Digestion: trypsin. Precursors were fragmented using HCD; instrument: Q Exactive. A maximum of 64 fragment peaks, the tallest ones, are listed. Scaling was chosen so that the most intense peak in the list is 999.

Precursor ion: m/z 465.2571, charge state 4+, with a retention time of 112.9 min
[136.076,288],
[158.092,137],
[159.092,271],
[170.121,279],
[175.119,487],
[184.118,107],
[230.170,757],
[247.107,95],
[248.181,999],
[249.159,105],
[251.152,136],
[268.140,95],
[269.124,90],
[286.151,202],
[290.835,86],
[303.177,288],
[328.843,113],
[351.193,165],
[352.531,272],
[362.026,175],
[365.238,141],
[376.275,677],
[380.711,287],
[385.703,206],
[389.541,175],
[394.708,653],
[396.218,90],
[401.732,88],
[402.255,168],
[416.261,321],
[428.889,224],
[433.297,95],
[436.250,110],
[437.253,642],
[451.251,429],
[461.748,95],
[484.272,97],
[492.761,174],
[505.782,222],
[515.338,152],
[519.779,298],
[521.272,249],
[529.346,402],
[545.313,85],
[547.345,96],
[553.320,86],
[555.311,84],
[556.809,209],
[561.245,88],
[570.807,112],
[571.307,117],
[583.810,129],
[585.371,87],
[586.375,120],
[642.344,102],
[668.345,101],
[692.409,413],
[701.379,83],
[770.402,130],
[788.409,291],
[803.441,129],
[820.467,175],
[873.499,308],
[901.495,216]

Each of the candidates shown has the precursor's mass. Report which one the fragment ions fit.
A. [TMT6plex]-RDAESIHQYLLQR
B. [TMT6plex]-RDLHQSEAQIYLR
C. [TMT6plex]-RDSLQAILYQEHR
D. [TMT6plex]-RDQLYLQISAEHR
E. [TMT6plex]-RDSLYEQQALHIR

A.

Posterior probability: 0.99
Fragment ions: 175.119 (y1), 303.177 (y2), 416.261 (y3), 529.346 (y4), 692.409 (y5), 820.467 (y6), 251.152 (b2(2+)), 701.379 (b4), 351.193 (b4(2+)), 788.409 (b5), 394.708 (b5(2+)), 901.495 (b6), 451.251 (b6(2+)), 519.779 (b7(2+)), 583.810 (b8(2+)), 389.541 (b8(3+)), 158.092 (y1-17), 286.151 (y2-17), 803.441 (y6-17), 570.807 (y9-17(2+)), 484.272 (b2-17), 555.311 (b3-17), 770.402 (b5-18), 385.703 (b5-18(2+)), 873.499 (a6), 136.076 (Imm-Y), 230.170 (tag ion), 571.307 (y9-17(2+) M+1)